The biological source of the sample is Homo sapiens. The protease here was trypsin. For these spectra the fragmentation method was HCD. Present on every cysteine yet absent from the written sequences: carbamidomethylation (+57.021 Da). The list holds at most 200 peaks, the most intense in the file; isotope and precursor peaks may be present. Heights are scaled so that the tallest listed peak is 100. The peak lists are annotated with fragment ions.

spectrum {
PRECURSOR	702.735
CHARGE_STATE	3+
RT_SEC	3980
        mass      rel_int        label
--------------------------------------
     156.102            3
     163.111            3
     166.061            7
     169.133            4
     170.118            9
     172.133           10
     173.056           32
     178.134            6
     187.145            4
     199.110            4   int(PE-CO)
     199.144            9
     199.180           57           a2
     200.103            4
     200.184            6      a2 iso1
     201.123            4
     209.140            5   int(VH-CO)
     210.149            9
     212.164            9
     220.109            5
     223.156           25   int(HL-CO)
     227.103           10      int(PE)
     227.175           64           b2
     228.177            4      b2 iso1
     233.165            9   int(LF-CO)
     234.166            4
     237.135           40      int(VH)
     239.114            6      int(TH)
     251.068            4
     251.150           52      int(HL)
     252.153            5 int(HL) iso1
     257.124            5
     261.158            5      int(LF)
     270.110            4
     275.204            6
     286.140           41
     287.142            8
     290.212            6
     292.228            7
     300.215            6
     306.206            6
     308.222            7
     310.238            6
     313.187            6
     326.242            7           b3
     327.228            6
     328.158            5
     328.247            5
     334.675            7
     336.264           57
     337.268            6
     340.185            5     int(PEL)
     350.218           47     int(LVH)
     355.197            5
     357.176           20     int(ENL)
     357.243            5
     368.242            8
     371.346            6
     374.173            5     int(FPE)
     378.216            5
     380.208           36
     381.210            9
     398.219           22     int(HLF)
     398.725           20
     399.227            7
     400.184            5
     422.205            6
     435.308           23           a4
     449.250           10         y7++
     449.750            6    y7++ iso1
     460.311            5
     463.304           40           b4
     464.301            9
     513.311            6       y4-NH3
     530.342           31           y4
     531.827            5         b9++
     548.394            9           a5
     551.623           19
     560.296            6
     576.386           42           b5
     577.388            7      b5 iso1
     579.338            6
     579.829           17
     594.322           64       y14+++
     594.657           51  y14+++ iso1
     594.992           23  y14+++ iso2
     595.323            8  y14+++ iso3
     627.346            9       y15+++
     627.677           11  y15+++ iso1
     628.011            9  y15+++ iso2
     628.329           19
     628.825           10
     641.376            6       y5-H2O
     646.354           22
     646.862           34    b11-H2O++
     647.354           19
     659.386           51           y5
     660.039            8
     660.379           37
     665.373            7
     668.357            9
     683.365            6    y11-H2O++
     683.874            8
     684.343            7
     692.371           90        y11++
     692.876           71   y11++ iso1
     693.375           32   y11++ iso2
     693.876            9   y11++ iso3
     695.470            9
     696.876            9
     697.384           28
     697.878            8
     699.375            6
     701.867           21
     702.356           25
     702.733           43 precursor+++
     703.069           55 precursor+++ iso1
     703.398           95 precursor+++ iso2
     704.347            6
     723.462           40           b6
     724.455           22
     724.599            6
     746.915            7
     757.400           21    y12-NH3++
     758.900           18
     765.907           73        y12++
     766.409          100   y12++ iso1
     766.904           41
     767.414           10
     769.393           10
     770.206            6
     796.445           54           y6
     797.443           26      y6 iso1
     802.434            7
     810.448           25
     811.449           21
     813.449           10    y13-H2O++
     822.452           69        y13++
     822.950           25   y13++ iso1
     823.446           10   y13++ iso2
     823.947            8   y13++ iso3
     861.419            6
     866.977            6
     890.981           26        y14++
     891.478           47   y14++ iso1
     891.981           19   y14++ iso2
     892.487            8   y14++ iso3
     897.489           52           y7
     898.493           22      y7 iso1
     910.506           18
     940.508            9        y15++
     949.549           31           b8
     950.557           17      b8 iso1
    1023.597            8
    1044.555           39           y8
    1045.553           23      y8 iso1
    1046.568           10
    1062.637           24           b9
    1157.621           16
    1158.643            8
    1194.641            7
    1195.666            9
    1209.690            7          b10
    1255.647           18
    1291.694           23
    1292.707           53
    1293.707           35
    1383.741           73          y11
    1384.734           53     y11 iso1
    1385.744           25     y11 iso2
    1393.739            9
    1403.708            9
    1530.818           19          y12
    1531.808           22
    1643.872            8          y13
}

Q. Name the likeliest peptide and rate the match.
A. LLVHLFPELFTHENLRK
Conf.: firm, 99%